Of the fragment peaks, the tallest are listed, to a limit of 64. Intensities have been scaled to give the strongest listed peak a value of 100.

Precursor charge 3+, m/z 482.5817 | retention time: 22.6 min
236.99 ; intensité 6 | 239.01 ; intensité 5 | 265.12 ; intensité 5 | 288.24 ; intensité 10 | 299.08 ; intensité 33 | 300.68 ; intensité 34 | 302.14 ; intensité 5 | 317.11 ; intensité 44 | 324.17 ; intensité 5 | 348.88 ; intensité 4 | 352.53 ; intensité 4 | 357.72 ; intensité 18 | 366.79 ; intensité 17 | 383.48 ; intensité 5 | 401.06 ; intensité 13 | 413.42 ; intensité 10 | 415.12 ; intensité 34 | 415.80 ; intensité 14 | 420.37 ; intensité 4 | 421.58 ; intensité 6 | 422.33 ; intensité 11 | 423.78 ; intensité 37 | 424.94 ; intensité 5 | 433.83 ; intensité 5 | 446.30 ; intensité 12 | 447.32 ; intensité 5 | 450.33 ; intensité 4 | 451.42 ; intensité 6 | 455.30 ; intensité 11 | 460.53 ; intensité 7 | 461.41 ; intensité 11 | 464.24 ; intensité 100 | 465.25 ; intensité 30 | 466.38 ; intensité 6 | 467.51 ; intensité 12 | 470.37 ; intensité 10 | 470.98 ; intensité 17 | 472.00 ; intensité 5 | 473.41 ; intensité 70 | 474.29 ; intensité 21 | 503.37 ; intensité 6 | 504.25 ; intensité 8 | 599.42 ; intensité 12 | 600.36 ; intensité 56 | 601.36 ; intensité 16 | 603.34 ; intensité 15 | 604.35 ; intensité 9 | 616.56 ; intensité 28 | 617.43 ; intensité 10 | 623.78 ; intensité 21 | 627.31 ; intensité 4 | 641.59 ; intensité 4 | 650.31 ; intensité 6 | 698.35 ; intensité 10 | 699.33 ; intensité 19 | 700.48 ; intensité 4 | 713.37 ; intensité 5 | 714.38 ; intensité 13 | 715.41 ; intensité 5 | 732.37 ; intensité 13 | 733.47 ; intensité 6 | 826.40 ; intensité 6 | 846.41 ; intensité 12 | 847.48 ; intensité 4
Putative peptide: M(ox)KEVVENPN(deam)AAVK - good
Formula: C61H104N16O22S; Calculated monoisotopic mass: 1444.7232 Da; Precursor mass error: +0.1 ppm; Backbone bonds with an ion: 6 of 12; Organism: Clostridioides difficile
Peak assignments:
236.99 ; intensité 6 [?] | 239.01 ; intensité 5 [?] | 265.12 ; intensité 5 [?] | 288.24 ; intensité 10 [?] | 299.08 ; intensité 33 [?] | 300.68 ; intensité 34 [y6(2+)] | 302.14 ; intensité 5 [b5(2+)] | 317.11 ; intensité 44 [y3] | 324.17 ; intensité 5 [?] | 348.88 ; intensité 4 [?] | 352.53 ; intensité 4 [?] | 357.72 ; intensité 18 [y7(2+) or b6-H2O(2+)] | 366.79 ; intensité 17 [b6(2+)] | 383.48 ; intensité 5 [?] | 401.06 ; intensité 13 [?] | 413.42 ; intensité 10 [?] | 415.12 ; intensité 34 [?] | 415.80 ; intensité 14 [?] | 420.37 ; intensité 4 [?] | 421.58 ; intensité 6 [?] | 422.33 ; intensité 11 [y8(2+)] | 423.78 ; intensité 37 [b7(2+)] | 424.94 ; intensité 5 [?] | 433.83 ; intensité 5 [?] | 446.30 ; intensité 12 [?] | 447.32 ; intensité 5 [?] | 450.33 ; intensité 4 [?] | 451.42 ; intensité 6 [?] | 455.30 ; intensité 11 [?] | 460.53 ; intensité 7 [?] | 461.41 ; intensité 11 [?] | 464.24 ; intensité 100 [?] | 465.25 ; intensité 30 [?] | 466.38 ; intensité 6 [?] | 467.51 ; intensité 12 [?] | 470.37 ; intensité 10 [?] | 470.98 ; intensité 17 [?] | 472.00 ; intensité 5 [?] | 473.41 ; intensité 70 [?] | 474.29 ; intensité 21 [?] | 503.37 ; intensité 6 [y5] | 504.25 ; intensité 8 [b4] | 599.42 ; intensité 12 [?] | 600.36 ; intensité 56 [y6] | 601.36 ; intensité 16 [y6 iso1] | 603.34 ; intensité 15 [b5] | 604.35 ; intensité 9 [?] | 616.56 ; intensité 28 [?] | 617.43 ; intensité 10 [?] | 623.78 ; intensité 21 [?] | 627.31 ; intensité 4 [?] | 641.59 ; intensité 4 [?] | 650.31 ; intensité 6 [?] | 698.35 ; intensité 10 [?] | 699.33 ; intensité 19 [?] | 700.48 ; intensité 4 [?] | 713.37 ; intensité 5 [?] | 714.38 ; intensité 13 [y7] | 715.41 ; intensité 5 [y7 iso1] | 732.37 ; intensité 13 [b6] | 733.47 ; intensité 6 [b6 iso1] | 826.40 ; intensité 6 [y8-NH3] | 846.41 ; intensité 12 [b7] | 847.48 ; intensité 4 [b7 iso1]

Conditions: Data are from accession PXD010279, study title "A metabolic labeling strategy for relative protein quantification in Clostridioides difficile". The sample was obtained from Clostridioides difficile 630. Sample conditions: strain: 630Δerm; material: cells; extract: cytosolic protein fraction; medium: brain heart infusion (BHI) complex medium; time: late exponential phase; internal standard: 15N-labelled cells grown on 15N-CDCM. Proteins were digested with trypsin. Which instrument and fragmentation? LTQ Orbitrap Velos and CID. Fragment m/z values are accurate only to about 0.5.